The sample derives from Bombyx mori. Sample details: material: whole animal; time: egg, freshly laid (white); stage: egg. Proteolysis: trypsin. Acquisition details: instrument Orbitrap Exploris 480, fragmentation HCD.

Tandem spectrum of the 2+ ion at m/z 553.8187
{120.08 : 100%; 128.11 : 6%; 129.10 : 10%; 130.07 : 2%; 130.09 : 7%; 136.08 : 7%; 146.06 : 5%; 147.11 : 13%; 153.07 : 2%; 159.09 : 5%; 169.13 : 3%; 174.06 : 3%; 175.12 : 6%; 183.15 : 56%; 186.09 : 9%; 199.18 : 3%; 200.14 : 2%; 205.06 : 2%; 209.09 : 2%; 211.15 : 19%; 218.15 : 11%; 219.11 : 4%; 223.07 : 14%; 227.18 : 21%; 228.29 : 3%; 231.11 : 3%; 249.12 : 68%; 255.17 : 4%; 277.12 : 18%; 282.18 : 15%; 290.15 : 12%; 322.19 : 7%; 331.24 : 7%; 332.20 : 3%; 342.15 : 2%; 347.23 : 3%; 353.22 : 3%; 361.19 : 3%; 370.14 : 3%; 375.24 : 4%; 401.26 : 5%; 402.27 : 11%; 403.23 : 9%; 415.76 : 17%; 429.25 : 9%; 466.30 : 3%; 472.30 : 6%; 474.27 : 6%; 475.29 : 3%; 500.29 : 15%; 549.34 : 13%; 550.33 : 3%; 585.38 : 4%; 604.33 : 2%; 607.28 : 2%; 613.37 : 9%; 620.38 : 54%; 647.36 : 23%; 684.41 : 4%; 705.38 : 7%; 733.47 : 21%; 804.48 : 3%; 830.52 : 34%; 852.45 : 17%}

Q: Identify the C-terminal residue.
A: K (lysine).

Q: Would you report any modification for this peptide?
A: No, none to report.

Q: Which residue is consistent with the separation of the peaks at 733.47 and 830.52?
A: The observed gap, 97.05, agrees with the residue mass of proline (P), 97.05.

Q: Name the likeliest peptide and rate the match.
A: FEPIAFALAK
Match probability: 99%

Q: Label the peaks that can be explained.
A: 120.08: imm. F, 129.10: y1-H2O+, 130.09: y1-NH3+, 147.11: y1+, 183.15: int PI-CO, 200.14: y2-H2O+, 211.15: int PI, 218.15: y2+, 219.11: int AF, 249.12: a2+, 277.12: b2+, 282.18: int PIA, 290.15: int AFA, 331.24: y3+, 332.20: int IAF, 402.27: y4+, 403.23: int IAFA, 415.76: y8++, 429.25: int PIAF, 500.29: int PIAFA, 549.34: y5+, 613.37: int PIAFAL, 620.38: y6+, 733.47: y7+, 830.52: y8+

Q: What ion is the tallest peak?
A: For m/z 120.08, the assignment is imm. F: the immonium ion of phenylalanine.

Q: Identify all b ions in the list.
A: b2.